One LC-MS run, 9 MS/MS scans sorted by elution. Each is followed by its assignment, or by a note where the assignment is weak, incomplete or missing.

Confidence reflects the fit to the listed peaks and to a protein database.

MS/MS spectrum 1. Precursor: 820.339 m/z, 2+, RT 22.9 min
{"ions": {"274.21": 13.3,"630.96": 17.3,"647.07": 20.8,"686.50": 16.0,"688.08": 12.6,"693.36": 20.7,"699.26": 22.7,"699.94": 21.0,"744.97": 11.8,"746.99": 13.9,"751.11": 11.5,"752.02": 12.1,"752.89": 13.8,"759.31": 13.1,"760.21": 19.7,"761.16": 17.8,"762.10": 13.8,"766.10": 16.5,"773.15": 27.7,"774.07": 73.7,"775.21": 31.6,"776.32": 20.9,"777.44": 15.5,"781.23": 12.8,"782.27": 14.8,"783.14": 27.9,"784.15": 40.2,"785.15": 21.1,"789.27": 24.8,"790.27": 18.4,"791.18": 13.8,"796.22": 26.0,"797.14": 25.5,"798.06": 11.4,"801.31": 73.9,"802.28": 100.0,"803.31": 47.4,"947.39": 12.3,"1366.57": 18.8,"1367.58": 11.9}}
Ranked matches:
1. IEC(pam)DDKGDGSC(cam)DVR: 0.35
Identified fragments: 274.21 y2 | 693.36 y6 | 699.26 y12 2+ | 647.07 b5 | 947.39 b8 | 1366.57 b12 | 1367.58 b12 isotope

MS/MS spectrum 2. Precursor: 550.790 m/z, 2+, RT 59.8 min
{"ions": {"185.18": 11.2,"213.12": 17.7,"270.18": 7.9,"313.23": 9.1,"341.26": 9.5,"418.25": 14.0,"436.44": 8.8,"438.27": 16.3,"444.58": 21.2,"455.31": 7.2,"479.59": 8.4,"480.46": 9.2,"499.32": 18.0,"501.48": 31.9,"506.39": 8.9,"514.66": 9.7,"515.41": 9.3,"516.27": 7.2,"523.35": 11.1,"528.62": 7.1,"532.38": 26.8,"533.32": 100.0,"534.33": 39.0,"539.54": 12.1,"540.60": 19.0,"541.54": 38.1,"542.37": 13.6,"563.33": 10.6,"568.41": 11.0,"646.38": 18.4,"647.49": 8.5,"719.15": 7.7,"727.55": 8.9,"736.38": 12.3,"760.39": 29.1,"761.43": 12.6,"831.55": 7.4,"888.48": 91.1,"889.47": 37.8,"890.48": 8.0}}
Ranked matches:
1. N(deam)PQNSTVLAR: 0.35
Identified fragments: 646.38 y6 | 760.39 y7 | 888.48 y8 | 213.12 b2 | 455.31 b4 | 438.27 b4-NH3 | 185.18 a2 | 313.23 a3 | 341.26 y3-H2O or b3 | 541.54 prec-H2O 2+ | 647.49 y6 isotope | 761.43 y7 isotope | 889.47 y8 isotope

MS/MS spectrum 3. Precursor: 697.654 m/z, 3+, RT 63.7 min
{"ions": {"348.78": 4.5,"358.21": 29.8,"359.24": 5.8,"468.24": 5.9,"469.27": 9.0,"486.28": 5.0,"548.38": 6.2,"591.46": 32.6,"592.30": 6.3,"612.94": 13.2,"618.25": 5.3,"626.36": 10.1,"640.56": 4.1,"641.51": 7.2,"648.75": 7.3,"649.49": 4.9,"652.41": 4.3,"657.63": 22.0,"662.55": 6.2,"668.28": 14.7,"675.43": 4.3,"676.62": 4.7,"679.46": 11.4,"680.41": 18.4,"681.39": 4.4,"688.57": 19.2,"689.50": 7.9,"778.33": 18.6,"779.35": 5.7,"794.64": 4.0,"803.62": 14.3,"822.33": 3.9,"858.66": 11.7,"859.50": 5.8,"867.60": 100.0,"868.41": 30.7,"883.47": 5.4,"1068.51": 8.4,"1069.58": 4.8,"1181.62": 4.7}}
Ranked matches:
1. RC(cam)E(me)SC(cam)APGYEGNPIQPGGK: 0.20
2. R(me)C(cam)ESC(cam)APGYEGNPIQPGGK: 0.15
The site of the modification is ambiguous.
Identified fragments for the first candidate: 358.21 y4 | 486.28 y5 | 348.78 y7 2+ | 657.63 y13 2+ | 778.33 b6 | 548.38 b9 2+ | 612.94 b10 2+ | 641.51 b11 2+ | 803.62 b14 2+ | 468.24 y5-H2O | 469.27 y5-NH3 | 679.46 y7-NH3 | 858.66 b15-H2O 2+ | 867.60 b15 2+ or y9 | 359.24 y4 isotope | 779.35 b6 isotope

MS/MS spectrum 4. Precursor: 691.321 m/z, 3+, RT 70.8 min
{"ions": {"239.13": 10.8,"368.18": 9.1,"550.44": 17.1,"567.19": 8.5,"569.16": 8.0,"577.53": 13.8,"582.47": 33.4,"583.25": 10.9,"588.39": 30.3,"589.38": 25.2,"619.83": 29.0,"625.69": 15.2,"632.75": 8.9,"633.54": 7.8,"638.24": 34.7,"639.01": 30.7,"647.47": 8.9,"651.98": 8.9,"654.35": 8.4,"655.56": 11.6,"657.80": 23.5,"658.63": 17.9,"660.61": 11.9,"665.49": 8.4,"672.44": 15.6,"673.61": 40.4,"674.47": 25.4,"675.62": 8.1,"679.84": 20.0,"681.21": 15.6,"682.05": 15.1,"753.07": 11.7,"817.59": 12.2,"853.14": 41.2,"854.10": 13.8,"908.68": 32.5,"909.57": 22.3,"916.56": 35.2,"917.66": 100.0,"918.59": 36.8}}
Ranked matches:
1. THEAEIVEGE(me)NHTYC(cam)IR: 0.50
2. THEAEIVEGENHTYC(cam)IR(me): 0.30
3. THEAEIVE(me)GENHTYC(cam)IR: 0.05
The site of the modification is ambiguous.
Identified fragments for the first candidate: 582.47 y9 2+ | 753.07 y12 2+ | 817.59 y13 2+ | 853.14 y14 2+ | 569.16 y14 3+ | 917.66 y15 2+ | 657.80 y16 3+ | 239.13 b2 | 368.18 b3 | 681.21 b6 or b12 2+

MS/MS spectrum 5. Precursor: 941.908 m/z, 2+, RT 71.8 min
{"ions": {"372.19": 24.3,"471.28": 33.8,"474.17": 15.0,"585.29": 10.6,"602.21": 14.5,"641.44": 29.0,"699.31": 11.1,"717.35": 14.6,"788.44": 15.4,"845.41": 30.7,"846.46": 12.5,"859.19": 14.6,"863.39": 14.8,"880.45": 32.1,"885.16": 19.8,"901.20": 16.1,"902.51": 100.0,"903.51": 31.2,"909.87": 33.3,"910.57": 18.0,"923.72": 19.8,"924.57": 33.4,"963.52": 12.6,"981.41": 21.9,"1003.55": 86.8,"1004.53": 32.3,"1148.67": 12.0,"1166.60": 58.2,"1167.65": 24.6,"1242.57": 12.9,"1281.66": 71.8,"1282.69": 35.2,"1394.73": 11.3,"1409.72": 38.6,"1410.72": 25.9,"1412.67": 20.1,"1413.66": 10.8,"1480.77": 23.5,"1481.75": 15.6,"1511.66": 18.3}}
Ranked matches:
1. GGC(cam)QAQDYTGGM(ox)GIVN(-nh3)GAK: 0.70
Identified fragments: 372.19 y4 | 471.28 y5 | 641.44 y7 | 788.44 y8 | 845.41 y9 | 902.51 y10 | 1003.55 y11 | 1166.60 y12 | 1281.66 y13 | 1409.72 y14 | 1480.77 y15 | 885.16 y17 2+ | 474.17 b5 | 602.21 b6 | 717.35 b7 | 880.45 b8 | 981.41 b9 | 1242.57 b12 | 1412.67 b14 | 1511.66 b15 | 1148.67 y12-H2O | 585.29 b6-NH3 | 699.31 b7-H2O | 863.39 b8-NH3 | 846.46 y9 isotope | 903.51 y10 isotope | 1004.53 y11 isotope | 1167.65 y12 isotope | 1282.69 y13 isotope | 1410.72 y14 isotope | 1413.66 b14 isotope | 1481.75 y15 isotope

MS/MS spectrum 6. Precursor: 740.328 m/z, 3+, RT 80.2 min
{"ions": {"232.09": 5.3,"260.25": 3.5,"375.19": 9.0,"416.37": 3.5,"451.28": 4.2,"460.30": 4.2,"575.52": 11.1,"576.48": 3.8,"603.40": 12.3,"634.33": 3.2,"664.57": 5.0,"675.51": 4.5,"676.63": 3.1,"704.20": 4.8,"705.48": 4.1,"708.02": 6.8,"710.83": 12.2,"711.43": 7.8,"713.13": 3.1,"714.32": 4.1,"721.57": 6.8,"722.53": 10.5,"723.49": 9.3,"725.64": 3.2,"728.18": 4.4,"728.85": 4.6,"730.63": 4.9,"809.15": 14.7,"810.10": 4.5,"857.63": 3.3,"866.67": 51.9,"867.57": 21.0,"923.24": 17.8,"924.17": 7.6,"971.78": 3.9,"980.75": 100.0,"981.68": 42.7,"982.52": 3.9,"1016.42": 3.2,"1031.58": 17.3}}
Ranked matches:
1. C(cam)VDIDEC(cam)TQVQHLC(pam)SQGR: 0.35
Identified fragments: 664.57 y11 2+ | 809.15 y13 2+ | 866.67 y14 2+ | 923.24 y15 2+ | 980.75 y16 2+ | 260.25 b2 | 375.19 b3 | 714.32 b6-H2O | 460.30 a4 | 603.40 b5 or y5-H2O

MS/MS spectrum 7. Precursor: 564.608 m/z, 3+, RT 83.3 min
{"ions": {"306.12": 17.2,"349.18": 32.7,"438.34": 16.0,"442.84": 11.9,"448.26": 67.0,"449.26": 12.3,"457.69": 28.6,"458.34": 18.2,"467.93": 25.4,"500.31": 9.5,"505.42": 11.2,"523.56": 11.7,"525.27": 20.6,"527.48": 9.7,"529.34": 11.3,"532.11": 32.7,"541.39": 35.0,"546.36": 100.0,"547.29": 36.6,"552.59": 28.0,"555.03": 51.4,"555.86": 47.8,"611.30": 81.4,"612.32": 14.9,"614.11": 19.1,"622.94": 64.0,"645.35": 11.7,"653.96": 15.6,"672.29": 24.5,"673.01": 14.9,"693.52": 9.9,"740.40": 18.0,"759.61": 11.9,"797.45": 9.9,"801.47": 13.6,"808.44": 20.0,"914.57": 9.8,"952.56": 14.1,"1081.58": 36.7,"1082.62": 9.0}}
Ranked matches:
1. LPQVSPADSGEYVC(pam)R: 0.75
Identified fragments: 349.18 y2 | 448.26 y3 | 611.30 y4 | 740.40 y5 | 797.45 y6 | 442.84 y7 2+ | 500.31 y8 2+ | 438.34 b4 | 525.27 b5 | 693.52 b7 | 808.44 b8 | 952.56 b10 | 1081.58 b11 | 541.39 b11 2+ | 622.94 b12 2+ | 672.29 b13 2+ | 759.61 b14 2+ | 467.93 b10-H2O 2+ | 449.26 y3 isotope | 612.32 y4 isotope | 1082.62 b11 isotope

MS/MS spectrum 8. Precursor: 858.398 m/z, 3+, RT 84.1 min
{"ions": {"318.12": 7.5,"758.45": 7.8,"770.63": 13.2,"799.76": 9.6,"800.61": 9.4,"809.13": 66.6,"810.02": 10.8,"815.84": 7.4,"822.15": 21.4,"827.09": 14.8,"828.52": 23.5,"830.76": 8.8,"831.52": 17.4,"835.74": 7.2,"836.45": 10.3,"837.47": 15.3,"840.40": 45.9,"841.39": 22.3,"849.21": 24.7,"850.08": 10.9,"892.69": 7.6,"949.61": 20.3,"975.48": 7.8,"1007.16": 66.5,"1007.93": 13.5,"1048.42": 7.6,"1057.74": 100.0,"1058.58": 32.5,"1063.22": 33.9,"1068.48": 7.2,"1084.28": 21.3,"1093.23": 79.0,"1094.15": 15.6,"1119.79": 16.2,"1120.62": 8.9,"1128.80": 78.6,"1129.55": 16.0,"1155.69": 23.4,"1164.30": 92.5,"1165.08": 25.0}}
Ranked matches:
1. M(ox)VAAATN(deam)NLC(cam)EAANAAVQGHASQEK: 0.40
2. M(ox)VAAATNNLC(cam)EAAN(deam)AAVQGHASQEK: 0.20
3. M(ox)VAAATNN(deam)LC(cam)EAANAAVQGHASQEK: 0.20
4. M(ox)VAAATNNLC(cam)EAANAAVQ(deam)GHASQEK: 0.05
The site of the modification is ambiguous.
Identified fragments for the first candidate: 835.74 y16 2+ | 892.69 y17 2+ | 949.61 y18 2+ | 1007.16 y19 2+ | 1057.74 y20 2+ | 1093.23 y21 2+ | 1128.80 y22 2+ | 1164.30 y23 2+ | 318.12 b3 | 1063.22 b10 | 827.09 y16-H2O 2+ | 1048.42 y20-H2O 2+

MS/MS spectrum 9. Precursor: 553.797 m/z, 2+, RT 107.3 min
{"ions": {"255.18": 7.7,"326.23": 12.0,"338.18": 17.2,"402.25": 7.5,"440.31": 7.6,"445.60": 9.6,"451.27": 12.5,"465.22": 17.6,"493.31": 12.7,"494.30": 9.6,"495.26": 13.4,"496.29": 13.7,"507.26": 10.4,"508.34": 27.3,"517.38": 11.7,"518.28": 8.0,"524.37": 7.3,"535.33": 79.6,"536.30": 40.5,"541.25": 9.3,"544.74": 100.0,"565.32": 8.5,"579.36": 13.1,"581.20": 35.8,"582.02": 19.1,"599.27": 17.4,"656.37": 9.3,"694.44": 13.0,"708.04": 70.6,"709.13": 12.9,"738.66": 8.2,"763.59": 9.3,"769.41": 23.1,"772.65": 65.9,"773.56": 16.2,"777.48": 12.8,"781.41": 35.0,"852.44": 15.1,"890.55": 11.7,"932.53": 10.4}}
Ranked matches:
1. (fo)-LLASDAGLYR: 0.85
PTMs: formylation on the N-terminus
Bonds covered: 8 of 9
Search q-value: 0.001
Identified fragments: 338.18 y2 | 451.27 y3 | 508.34 y4 | 579.36 y5 | 694.44 y6 | 781.41 y7 | 852.44 y8 | 255.18 b2 | 326.23 b3 | 599.27 b6 | 656.37 b7 | 769.41 b8 | 932.53 b9 | 544.74 prec-H2O 2+

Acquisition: The sample was obtained from Homo sapiens. Proteolysis was carried out with trypsin. Fragment ions were generated by CID. Expect fragment mass errors of up to 0.5 m/z.